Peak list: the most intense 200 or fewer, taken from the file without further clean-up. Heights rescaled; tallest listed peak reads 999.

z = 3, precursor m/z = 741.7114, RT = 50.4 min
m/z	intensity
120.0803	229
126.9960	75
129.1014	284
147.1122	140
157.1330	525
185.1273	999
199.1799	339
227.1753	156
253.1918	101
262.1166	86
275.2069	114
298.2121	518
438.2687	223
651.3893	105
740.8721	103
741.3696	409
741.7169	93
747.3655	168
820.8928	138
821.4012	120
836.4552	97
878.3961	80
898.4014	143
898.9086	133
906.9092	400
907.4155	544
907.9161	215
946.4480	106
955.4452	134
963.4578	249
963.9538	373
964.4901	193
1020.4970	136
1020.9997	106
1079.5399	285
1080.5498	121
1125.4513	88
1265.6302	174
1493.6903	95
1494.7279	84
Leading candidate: LALIGDFNNWDQNANVYKK
Probability: 0.99
PTMs: none
Theoretical neutral mass: 2222.1120 Da
Mass error: +0.2 ppm
Share of listed intensity explained: 81%
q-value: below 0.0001
Species: Caenorhabditis elegans
Fragment matches: 120.0803 -> imm(F) | 129.1014 -> y1-H2O | 147.1122 -> y1 | 157.1330 -> a2 | 185.1273 -> b2 | 199.1799 -> int(LI-CO) | 227.1753 -> int(LI) | 262.1166 -> int(FN) | 275.2069 -> y2 | 298.2121 -> b3 | 438.2687 -> y3 | 651.3893 -> y5 | 747.3655 -> y12++ | 820.8928 -> y13++ | 821.4012 -> y13++ iso1 | 836.4552 -> y7 | 878.3961 -> y14++ | 898.4014 -> y15-NH3++ | 898.9086 -> y15-NH3++ iso1 | 906.9092 -> y15++ | 907.4155 -> y15++ iso1 | 907.9161 -> y15++ iso2 | 963.4578 -> y16++ | 963.9538 -> y16++ iso1 | 1079.5399 -> y9 | 1080.5498 -> y9 iso1 | 1265.6302 -> y10 | 1493.6903 -> y12

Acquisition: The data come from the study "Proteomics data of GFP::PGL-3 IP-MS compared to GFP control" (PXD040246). Organism(s): Caenorhabditis elegans. Recorded for this sample: material: embryos; treatment: heat stress (26 °C); extract: GFP-Trap immunoprecipitation. Proteolysis: trypsin. Instrument: Orbitrap Exploris 480 (fragmentation by HCD).